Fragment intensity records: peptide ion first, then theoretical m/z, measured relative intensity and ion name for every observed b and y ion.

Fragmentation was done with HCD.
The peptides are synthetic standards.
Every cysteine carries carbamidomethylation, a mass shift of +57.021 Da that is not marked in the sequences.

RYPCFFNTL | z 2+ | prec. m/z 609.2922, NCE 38
1. [132.102, 0.250] y1
2. [233.150, 0.360] y2
3. [289.131, 0.070] b4(2+)
4. [320.172, 0.380] b2
5. [417.224, 0.030] b3
6. [436.200, 0.020] b6(2+)
7. [577.255, 0.970] b4
8. [724.324, 1.000] b5
9. [871.392, 0.420] b6
10. [985.435, 0.560] b7
11. [1086.483, 0.020] b8

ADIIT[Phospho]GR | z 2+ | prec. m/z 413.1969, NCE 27
1. [175.119, 0.150] y1
2. [187.071, 0.940] b2
3. [232.140, 0.600] y2
4. [263.623, 0.090] y4(2+)
5. [300.155, 0.510] b3
6. [320.165, 0.810] y5(2+)
7. [377.678, 0.030] y6(2+)
8. [413.154, 0.550] y3
9. [526.238, 0.990] y4
10. [639.323, 1.000] y5
11. [754.349, 0.370] y6

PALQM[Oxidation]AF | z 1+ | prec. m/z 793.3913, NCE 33
1. [166.086, 0.110] y1
2. [169.097, 1.000] b2
3. [237.123, 0.280] y2
4. [282.181, 0.680] b3
5. [384.159, 0.400] y3
6. [410.240, 0.810] b4
7. [512.217, 0.140] y4
8. [557.275, 0.320] b5
9. [628.312, 0.240] b6

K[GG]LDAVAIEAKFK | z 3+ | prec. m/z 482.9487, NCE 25
1. [147.113, 0.080] y1
2. [247.160, 0.070] y4(2+)
3. [294.181, 0.110] y2
4. [311.682, 0.050] y5(2+)
5. [356.229, 0.050] b2
6. [356.703, 0.040] b6(2+)
7. [368.224, 0.330] y6(2+)
8. [403.742, 0.290] y7(2+)
9. [422.276, 0.080] y3
10. [453.276, 0.050] y8(2+)
11. [471.256, 0.150] b3
12. [493.313, 0.380] y4
13. [542.293, 0.450] b4
14. [546.308, 0.280] y10(2+)
15. [622.356, 1.000] y5
16. [641.362, 0.510] b5
17. [650.867, 0.190] b11(2+)
18. [712.399, 0.930] b6
19. [735.440, 0.490] y6
20. [806.477, 0.460] y7
21. [825.483, 0.120] b7

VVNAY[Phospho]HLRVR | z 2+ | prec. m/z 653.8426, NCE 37
1. [175.119, 0.840] y1
2. [199.144, 0.440] b2
3. [274.187, 0.350] y2
4. [313.187, 0.440] b3
5. [340.719, 0.420] y5(2+)
6. [384.224, 0.140] b4
7. [430.288, 0.270] y3
8. [462.234, 0.150] y6(2+)
9. [497.753, 0.380] y7(2+)
10. [517.253, 0.080] b8(2+)
11. [543.373, 0.290] y4
12. [554.774, 1.000] y8(2+)
13. [604.308, 0.900] y9(2+)
14. [627.254, 0.050] b5
15. [680.431, 0.390] y5
16. [764.313, 0.130] b6
17. [877.397, 0.050] b7
18. [923.461, 0.280] y6
19. [994.498, 0.290] y7
20. [1033.498, 0.160] b8
21. [1108.541, 0.630] y8
22. [1207.610, 0.080] y9

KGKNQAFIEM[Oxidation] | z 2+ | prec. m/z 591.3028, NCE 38
1. [166.053, 1.000] y1
2. [186.124, 0.030] b2
3. [295.096, 0.110] y2
4. [314.182, 0.010] b6(2+)
5. [314.219, 0.050] b3
6. [387.716, 0.070] b7(2+)
7. [408.180, 0.020] y3
8. [428.262, 0.020] b4
9. [444.259, 0.030] b8(2+)
10. [527.255, 0.020] y9(2+)
11. [556.320, 0.050] b5
12. [627.357, 0.110] b6
13. [774.426, 0.230] b7
14. [887.510, 0.160] b8
15. [1016.552, 0.070] b9

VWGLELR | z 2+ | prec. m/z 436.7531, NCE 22
1. [286.155, 0.290] b2
2. [288.203, 0.040] y2
3. [343.176, 0.030] b3
4. [387.219, 0.110] y6(2+)
5. [417.246, 0.030] y3
6. [530.330, 0.040] y4
7. [587.351, 1.000] y5
8. [773.430, 0.190] y6

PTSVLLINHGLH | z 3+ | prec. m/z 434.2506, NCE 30
1. [156.077, 0.860] y1
2. [199.108, 0.480] b2
3. [232.124, 0.120] y4(2+)
4. [269.161, 0.150] y2
5. [286.140, 0.160] b3
6. [289.146, 0.210] y5(2+)
7. [326.182, 0.690] y3
8. [345.688, 0.200] y6(2+)
9. [385.208, 0.610] b4
10. [402.230, 0.290] y7(2+)
11. [458.772, 0.470] y8(2+)
12. [463.241, 0.480] y4
13. [498.292, 0.590] b5
14. [508.306, 0.240] y9(2+)
15. [577.284, 1.000] y5
16. [602.346, 0.220] y11(2+)
17. [611.376, 0.390] b6
18. [690.368, 0.910] y6
19. [803.452, 0.790] y7
20. [916.536, 0.550] y8

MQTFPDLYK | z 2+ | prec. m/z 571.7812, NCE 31
1. [147.113, 0.090] y1
2. [260.106, 0.430] b2
3. [310.176, 0.130] y2
4. [318.174, 0.030] y5(2+)
5. [361.154, 0.110] b3
6. [391.708, 0.020] y6(2+)
7. [423.260, 0.150] y3
8. [538.287, 0.050] y4
9. [635.340, 0.790] y5
10. [782.408, 0.300] y6
11. [883.456, 1.000] y7
12. [1011.515, 0.090] y8

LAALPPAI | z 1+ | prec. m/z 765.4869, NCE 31
1. [185.128, 0.030] b2
2. [256.166, 0.100] b3
3. [300.192, 0.100] y3
4. [397.245, 1.000] y4
5. [510.329, 0.010] y5
6. [634.392, 0.010] b7

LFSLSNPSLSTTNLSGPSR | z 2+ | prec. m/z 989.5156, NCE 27
1. [175.119, 0.020] y1
2. [261.160, 0.110] b2
3. [348.192, 0.200] b3
4. [359.204, 0.060] y3
5. [416.225, 0.160] y4
6. [461.276, 0.030] b4
7. [503.257, 0.180] y5
8. [548.308, 0.040] b5
9. [610.318, 0.020] y12(2+)
10. [616.341, 0.070] y6
11. [658.844, 0.130] y13(2+)
12. [662.351, 0.110] b6
13. [715.865, 0.040] y14(2+)
14. [730.384, 0.080] y7
15. [759.404, 0.020] b7
16. [815.923, 0.020] y16(2+)
17. [831.432, 0.090] y8
18. [846.436, 0.020] b8
19. [859.439, 0.040] y17(2+)
20. [932.480, 0.130] y9
21. [959.520, 0.030] b9
22. [1019.512, 0.410] y10
23. [1046.552, 0.010] b10
24. [1132.596, 0.090] y11
25. [1219.628, 0.100] y12
26. [1316.680, 1.000] y13
27. [1430.723, 0.170] y14
28. [1517.755, 0.170] y15
29. [1630.839, 0.010] y16
30. [1717.871, 0.020] y17